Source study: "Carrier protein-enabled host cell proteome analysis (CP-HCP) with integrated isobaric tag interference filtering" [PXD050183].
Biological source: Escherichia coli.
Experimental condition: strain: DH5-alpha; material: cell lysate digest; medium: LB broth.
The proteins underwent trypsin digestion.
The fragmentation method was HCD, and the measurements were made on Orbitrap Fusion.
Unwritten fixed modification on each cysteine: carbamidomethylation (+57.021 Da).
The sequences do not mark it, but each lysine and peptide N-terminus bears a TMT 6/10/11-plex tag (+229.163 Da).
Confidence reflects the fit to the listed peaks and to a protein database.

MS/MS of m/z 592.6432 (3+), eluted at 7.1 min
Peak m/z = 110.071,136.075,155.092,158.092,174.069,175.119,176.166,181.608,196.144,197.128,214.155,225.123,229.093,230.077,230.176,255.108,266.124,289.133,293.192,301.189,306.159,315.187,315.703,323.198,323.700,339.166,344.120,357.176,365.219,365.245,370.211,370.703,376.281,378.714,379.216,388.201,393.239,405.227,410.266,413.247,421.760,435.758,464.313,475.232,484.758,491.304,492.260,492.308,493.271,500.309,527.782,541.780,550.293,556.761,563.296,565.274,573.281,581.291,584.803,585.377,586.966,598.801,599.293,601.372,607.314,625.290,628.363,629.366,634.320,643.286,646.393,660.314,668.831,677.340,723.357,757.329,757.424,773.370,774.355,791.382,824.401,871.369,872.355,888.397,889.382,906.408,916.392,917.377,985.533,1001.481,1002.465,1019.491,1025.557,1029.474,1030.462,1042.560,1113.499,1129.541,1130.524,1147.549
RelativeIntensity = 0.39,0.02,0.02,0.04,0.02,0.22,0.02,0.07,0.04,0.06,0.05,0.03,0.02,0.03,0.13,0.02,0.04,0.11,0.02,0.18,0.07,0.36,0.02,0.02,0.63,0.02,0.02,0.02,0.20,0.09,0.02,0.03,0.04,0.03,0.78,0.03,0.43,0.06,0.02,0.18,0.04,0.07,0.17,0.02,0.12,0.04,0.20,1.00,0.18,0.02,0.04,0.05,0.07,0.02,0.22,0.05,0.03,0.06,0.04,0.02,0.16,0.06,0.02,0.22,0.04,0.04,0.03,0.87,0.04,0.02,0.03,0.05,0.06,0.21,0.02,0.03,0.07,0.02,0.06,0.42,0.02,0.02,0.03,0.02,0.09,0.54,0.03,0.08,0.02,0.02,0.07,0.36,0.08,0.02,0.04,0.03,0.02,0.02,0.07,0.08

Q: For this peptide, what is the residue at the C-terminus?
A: R, arginine.

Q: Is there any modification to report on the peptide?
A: No, none to report.

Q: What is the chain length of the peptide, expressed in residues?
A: Number of residues: 13.

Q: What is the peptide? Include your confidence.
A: YVHQLDNNASVMR (near certain, 99%)

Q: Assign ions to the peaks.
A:
y1 175.119
y2 306.159
y3 405.227
y4 492.260
y5 563.296
y6 677.340
y7 791.382
y8 906.408
y9 1019.491
y10 1147.549
b1 393.239
b2 492.308
b3 629.366
b3 2+ 315.187
b4 757.424
b4 2+ 379.216
b5 2+ 435.758
b6 985.533
b6 2+ 493.271
b7 2+ 550.293
b8 2+ 607.314
y1-NH3 158.092
y2-NH3 289.133
y3-NH3 388.201
y4-NH3 475.232
y6-NH3 660.314
y7-H2O 773.370
y7-NH3 774.355
y8-H2O 888.397
y8-NH3 889.382
y9-H2O 1001.481
y9-NH3 1002.465
y10-H2O 1129.541
y10-NH3 1130.524
y10-H2O 2+ 565.274
b4-H2O 2+ 370.211
b4-NH3 2+ 370.703
b6-NH3 2+ 484.758
b7-NH3 2+ 541.780
b8-NH3 2+ 598.801
b9-NH3 2+ 634.320
a1 365.245
a2 464.313
a3 601.372
p-NH3 3+ 586.966
internal-NN 229.093
internal-DN 230.077
internal-HQ 266.124
internal-DNN 344.120
internal-QLD 357.176
imm H 110.071
imm Y 136.075

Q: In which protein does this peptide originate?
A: Spermidine N(1)-acetyltransferase (speG, P0A952), residues 19 to 31.

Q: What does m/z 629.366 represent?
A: The peak at m/z 629.366 comes from b3, that is, the first 3 residues (YVH), charge 1+.

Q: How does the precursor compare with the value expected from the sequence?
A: We calculate m/z 592.6402, so the error is +5.1 ppm.

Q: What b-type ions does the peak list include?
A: b1, b2, b3, b4, b5, b6, b7 and b8.